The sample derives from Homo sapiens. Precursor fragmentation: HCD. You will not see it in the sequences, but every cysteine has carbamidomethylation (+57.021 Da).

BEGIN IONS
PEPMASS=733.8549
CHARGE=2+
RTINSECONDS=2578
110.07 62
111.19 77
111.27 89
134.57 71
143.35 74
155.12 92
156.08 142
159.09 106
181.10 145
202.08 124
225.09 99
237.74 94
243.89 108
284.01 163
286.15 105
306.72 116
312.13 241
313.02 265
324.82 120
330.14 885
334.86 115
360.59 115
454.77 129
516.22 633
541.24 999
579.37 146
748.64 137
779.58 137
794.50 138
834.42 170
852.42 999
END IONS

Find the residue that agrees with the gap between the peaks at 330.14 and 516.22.
Observed 186.08, residue mass 186.08, matched to tryptophan (W).

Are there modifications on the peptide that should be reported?
No, none to report.

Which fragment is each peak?
110.07: immonium H
156.08: y1
159.09: immonium W
202.08: b2
286.15: internal-WV
312.13: b3-H2O
330.14: b3
516.22: b4
541.24: y5
834.42: y8-H2O
852.42: y8

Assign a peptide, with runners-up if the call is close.
NSQWVPTLPNSSH, fairly confident, 90% / NSQWVPTLPSNSH, doubtful, 5%
The order of two neighbouring residues is in doubt.

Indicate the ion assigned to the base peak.
That peak, m/z 852.42, is y8: the last 8 residues (PTLPNSSH), charge 1+.

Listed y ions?
y1, y5 and y8.

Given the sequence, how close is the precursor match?
Error in ppm: +0.2 (calculated m/z 733.8548).

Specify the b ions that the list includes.
b2, b3 and b4.